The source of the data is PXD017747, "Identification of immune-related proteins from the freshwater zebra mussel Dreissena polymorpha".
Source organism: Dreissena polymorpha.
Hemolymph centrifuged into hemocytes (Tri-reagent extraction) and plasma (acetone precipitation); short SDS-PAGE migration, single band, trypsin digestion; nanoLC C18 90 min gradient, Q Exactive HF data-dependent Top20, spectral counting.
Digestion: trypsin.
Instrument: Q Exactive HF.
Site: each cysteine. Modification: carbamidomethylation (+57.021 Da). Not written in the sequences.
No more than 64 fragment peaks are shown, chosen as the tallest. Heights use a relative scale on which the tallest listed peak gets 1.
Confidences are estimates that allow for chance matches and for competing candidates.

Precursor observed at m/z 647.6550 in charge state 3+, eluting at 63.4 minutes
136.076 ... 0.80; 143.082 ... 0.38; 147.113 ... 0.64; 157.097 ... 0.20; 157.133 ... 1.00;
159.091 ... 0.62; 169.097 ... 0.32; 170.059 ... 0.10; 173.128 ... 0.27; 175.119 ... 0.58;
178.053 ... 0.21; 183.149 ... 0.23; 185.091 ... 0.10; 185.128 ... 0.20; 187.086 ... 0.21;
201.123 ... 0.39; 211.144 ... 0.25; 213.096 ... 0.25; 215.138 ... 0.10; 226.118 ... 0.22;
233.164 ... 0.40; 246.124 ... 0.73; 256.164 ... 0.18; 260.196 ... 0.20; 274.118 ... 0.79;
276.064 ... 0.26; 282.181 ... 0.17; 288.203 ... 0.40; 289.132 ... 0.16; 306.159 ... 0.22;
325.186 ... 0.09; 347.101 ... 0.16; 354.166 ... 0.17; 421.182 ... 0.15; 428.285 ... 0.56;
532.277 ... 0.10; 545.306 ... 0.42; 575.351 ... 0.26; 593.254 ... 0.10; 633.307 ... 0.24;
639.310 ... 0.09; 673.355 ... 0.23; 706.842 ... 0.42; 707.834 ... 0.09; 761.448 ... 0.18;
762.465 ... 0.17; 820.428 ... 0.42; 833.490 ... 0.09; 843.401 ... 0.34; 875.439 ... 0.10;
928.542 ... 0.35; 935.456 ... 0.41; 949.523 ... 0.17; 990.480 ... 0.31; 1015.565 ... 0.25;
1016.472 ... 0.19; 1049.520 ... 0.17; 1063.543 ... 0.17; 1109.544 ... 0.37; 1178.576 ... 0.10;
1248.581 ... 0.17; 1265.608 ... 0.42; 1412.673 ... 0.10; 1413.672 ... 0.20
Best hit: AAISWFSDKDFQGNNIK
Conf.: 0.99
Chemical formula: C88H129N23O27 | Error: +0.2 ppm | Explained intensity: 32% | Backbone bonds with an ion: 12 of 16 | Taxon: Dreissena polymorpha | Stretches of unproven order: S4-W5, G13-N15
Interpreted peaks: 143.082 -> b2, 147.113 -> y1, 159.091 -> immonium W, 256.164 -> b3, 260.196 -> y2, 325.186 -> b4-H2O, 421.182 -> int(SWF), 532.277 -> y9++, 545.306 -> y5, 633.307 -> y11++, 673.355 -> y6, 706.842 -> y12++, 820.428 -> y7, 843.401 -> y14++, 935.456 -> y8, 1063.543 -> y9, 1178.576 -> y10, 1248.581 -> y11-NH3, 1265.608 -> y11, 1412.673 -> y12